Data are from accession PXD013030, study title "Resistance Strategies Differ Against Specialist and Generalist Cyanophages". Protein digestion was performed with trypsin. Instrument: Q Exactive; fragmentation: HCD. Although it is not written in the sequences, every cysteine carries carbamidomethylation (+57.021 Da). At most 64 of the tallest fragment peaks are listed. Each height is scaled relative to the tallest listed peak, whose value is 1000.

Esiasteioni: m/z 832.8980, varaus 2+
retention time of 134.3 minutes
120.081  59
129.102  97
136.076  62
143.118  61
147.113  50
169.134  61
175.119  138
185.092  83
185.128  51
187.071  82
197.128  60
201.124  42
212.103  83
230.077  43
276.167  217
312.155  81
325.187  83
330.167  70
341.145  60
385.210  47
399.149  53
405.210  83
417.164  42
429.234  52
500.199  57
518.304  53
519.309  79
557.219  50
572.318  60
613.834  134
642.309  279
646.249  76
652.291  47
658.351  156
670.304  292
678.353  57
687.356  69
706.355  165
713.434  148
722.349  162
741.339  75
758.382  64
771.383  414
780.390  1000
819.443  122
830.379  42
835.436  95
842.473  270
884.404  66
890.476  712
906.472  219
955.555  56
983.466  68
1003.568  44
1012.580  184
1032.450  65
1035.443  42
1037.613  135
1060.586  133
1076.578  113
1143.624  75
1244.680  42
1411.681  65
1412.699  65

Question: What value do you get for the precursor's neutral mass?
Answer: Applying (m/z − 1.00728) × 2 yields 1663.781 Da.

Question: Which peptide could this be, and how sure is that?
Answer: (ac)-ANETM(ox)GIALGMIETR (confidence 90%)

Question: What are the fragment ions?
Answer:
| m/z | ion |
|---|---|
| 890.476 | y8 |
| 276.167 | y2 |
| 706.355 | y6 |
| 175.119 | y1 |
| 1060.586 | y10 |
| 819.443 | y7 |
| 405.210 | y3 |
| 1143.624 | y11-CH4SO |
| 1003.568 | y9 |

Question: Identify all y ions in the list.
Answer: y1, y2, y3, y6, y7, y8, y9 and y10.

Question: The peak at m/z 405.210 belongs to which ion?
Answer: Peak at m/z 405.210, assigned y3: the last 3 residues (ETR), charge 1+.

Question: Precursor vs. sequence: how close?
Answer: The expected m/z is 832.9027, making the error -5.7 ppm.